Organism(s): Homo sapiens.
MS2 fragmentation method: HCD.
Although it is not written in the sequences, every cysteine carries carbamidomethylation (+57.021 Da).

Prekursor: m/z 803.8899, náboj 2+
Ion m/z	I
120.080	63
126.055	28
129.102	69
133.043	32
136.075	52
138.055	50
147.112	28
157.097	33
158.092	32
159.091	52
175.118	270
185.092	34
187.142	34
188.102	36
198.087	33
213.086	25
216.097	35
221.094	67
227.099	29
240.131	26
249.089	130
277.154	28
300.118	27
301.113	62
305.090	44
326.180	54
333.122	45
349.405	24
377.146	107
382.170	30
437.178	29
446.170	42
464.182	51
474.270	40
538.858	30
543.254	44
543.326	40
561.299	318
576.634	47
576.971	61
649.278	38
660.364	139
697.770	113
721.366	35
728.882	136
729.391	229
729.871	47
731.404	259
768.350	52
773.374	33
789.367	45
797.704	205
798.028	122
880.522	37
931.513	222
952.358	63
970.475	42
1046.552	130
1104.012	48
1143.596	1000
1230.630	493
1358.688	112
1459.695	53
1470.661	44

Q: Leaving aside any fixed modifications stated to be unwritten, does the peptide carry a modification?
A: Yes. Reportable: oxidation on M1.

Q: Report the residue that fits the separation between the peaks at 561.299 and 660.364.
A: The interval measures 99.065 and matches valine (V), residue mass 99.068.

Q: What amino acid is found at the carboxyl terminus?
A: R (arginine).

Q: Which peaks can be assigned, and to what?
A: 175.12 y1, 474.27 y4, 561.30 y5, 660.36 y6, 731.40 y7, 931.51 y9, 1046.55 y10, 1143.60 y11, 1230.63 y12, 1358.69 y13, 249.09 b2, 377.15 b3, 464.18 b4, 158.09 y1-NH3, 721.37 y14-H2O(2+), 185.09 b2-CH4SO, 446.17 b4-H2O, 221.09 a2, 188.10 int(QS-CO), 198.09 int(QS-H2O), 213.09 int(PD), 216.10 int(QS), 300.12 int(SPD)

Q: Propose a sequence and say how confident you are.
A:
1. M(ox)TQSPDSLAVSLGER, 0.99

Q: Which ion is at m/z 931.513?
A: The m/z 931.513 peak is y9, meaning the last 9 residues (SLAVSLGER), charge 1+.

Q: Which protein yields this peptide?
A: Immunoglobulin kappa variable 4-1 (IGKV4-1, P06312), residues 24 to 38.